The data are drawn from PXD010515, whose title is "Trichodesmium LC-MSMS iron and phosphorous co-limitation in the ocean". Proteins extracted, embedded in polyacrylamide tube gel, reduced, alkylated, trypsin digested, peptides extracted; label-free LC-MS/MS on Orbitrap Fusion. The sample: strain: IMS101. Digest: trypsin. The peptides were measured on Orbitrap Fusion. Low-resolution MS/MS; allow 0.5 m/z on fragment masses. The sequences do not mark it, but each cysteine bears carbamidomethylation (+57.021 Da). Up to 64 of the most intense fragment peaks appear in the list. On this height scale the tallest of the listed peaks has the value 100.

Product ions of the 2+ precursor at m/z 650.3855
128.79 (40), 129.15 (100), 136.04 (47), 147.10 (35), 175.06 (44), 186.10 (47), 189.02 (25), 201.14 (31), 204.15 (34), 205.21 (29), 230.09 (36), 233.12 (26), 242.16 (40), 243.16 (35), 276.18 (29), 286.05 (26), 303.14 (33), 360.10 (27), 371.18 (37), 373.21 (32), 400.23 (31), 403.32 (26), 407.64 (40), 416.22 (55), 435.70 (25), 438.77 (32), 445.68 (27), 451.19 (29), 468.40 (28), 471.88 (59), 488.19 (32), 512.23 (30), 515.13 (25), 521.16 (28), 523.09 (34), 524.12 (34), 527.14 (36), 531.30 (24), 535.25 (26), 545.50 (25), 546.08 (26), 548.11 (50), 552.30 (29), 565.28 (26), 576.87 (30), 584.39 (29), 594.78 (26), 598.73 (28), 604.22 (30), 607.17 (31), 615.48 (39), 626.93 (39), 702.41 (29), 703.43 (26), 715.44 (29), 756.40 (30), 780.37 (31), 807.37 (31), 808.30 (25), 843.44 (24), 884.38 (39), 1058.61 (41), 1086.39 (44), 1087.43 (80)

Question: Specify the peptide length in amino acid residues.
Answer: 12 amino acid residues.

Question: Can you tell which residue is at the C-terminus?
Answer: That is lysine (K).

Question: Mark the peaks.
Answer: 147.10 is y1 +K, 204.15 is y2 +G, 303.14 is y3 +V, 416.22 is y4 +I, 615.48 is y6 +QA, 702.41 is y7 +S, 1058.61 is y10 +ENL, 242.16 is b2 +LK, 371.18 is b3 +E, 884.38 is b8, 129.15 is y1-H2O, 186.10 is y2-H2O

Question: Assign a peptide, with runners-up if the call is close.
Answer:
- LKENLSQAIVGK 99%